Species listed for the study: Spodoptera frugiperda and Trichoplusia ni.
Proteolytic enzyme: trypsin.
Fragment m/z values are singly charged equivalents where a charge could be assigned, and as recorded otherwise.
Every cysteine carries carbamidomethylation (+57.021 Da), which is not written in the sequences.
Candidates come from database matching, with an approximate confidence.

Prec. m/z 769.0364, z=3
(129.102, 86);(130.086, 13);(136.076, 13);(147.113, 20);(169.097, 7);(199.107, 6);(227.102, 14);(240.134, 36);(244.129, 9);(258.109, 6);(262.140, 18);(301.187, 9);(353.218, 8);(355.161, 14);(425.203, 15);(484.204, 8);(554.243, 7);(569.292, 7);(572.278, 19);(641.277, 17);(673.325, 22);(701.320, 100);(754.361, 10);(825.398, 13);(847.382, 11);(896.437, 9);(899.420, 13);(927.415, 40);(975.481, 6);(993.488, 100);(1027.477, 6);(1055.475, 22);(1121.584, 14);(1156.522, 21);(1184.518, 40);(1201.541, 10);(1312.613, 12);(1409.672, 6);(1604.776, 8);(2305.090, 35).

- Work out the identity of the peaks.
  147.113 is y1, 262.140 is y2, 425.203 is y3, 554.243 is y4, 641.277 is y5, 754.361 is y6, 825.398 is y7, 896.437 is y8, 993.488 is y9, 1121.584 is y10, 1604.776 is y14, 572.278 is b6, 701.320 is b7, 927.415 is b9, 1055.475 is b10, 1184.518 is b11, 1312.613 is b12, 1409.672 is b13, 129.102 is y1-H2O, 130.086 is y1-NH3, 244.129 is y2-H2O, 975.481 is y9-H2O, 673.325 is a7, 899.420 is a9, 1027.477 is a10, 1156.522 is a11, 2305.090 is prec, 169.097 is internal PA, 199.107 is internal EP-CO, 227.102 is internal EP, 240.134 is internal PAA, 258.109 is internal EQ, 353.218 is internal PAAL, 355.161 is internal PEQ, 484.204 is internal EPEQ, 569.292 is internal PAALSE, 136.076 is Y immonium

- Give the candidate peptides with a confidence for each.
  RGETGAEPEQEKPAALSEYDK
Confidence in the match: secure, 99%

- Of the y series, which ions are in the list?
  y1, y2, y3, y4, y5, y6, y7, y8, y9, y10 and y14.

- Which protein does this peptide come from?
  procollagen-proline 4-dioxygenase (LOC118282117, A0A2H1V446, Spodoptera frugiperda), residues 271 to 291.

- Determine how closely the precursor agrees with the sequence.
  By calculation the m/z is 769.0363, which means an error of +0.2 ppm.